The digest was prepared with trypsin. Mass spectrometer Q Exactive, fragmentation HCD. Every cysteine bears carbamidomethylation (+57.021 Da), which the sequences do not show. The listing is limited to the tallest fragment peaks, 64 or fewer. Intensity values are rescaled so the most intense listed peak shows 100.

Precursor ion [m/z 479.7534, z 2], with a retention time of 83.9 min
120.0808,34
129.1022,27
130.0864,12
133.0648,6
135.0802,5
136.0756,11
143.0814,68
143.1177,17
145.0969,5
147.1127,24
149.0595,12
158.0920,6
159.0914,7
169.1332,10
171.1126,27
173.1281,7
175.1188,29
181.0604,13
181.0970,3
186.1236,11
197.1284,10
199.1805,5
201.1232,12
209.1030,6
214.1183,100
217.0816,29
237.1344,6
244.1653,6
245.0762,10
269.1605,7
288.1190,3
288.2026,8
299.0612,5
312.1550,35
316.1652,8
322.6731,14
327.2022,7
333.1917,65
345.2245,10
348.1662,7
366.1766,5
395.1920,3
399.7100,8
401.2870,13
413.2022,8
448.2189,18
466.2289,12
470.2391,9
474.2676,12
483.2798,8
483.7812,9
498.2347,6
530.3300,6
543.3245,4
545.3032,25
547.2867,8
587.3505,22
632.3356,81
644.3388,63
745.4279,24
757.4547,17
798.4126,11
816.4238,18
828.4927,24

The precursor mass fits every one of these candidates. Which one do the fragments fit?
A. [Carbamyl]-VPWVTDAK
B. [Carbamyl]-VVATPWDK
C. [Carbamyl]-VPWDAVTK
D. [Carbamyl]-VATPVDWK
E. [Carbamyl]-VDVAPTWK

D: [Carbamyl]-VATPVDWK. Match counts for b and y ions: 3 for A, 4 for B, 3 for C, 9 for D and 4 for E.

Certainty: very likely
Ions assigned:
- y1-H2O, 129.1022
- y1-NH3, 130.0864
- b1, 143.0814
- y1, 147.1127
- immonium W, 159.0914
- a2, 186.1236
- b2, 214.1183
- int(PVD), 312.1550
- y2-NH3, 316.1652
- y5++, 322.6731
- y2, 333.1917
- y7-H2O++, 399.7100
- int(TPVD), 413.2022
- y3, 448.2189
- int(PVDW), 498.2347
- y4, 547.2867
- y5, 644.3388
- y7-H2O, 798.4126
- y7, 816.4238